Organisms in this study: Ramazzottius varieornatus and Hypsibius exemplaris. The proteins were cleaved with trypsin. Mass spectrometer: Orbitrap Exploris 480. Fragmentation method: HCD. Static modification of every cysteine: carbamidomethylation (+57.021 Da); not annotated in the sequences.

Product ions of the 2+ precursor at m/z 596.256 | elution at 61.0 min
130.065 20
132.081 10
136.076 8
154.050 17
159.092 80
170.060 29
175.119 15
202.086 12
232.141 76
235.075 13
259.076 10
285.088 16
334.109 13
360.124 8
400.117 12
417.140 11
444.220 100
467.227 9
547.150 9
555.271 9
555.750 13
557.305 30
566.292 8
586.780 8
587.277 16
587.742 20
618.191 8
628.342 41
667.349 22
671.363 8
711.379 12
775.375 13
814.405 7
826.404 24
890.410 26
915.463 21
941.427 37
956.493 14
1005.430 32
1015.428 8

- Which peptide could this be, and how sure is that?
  WDDM(+15.99)ALPN(+0.98)GR, 0.90

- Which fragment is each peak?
  imm W at 159.092; y1 at 175.119; y2 at 232.141; internal DM(+15.99)A at 334.109; b3 at 417.140; y4 at 444.220; y5 at 557.305; precursor-NH3^2+ at 587.742; y6 at 628.342; y7-CH4SO at 711.379; y7 at 775.375; y8-CH4SO at 826.404; y8 at 890.410; y9-CH4SO at 941.427; y9 at 1005.430

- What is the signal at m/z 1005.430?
  m/z 1005.430 is identified as y9, representing the last 9 residues (DDMALPNGR), charge 1+.

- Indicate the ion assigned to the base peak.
  m/z: 444.220 | Ion: y4 | Description: the last 4 residues (PNGR), charge 1+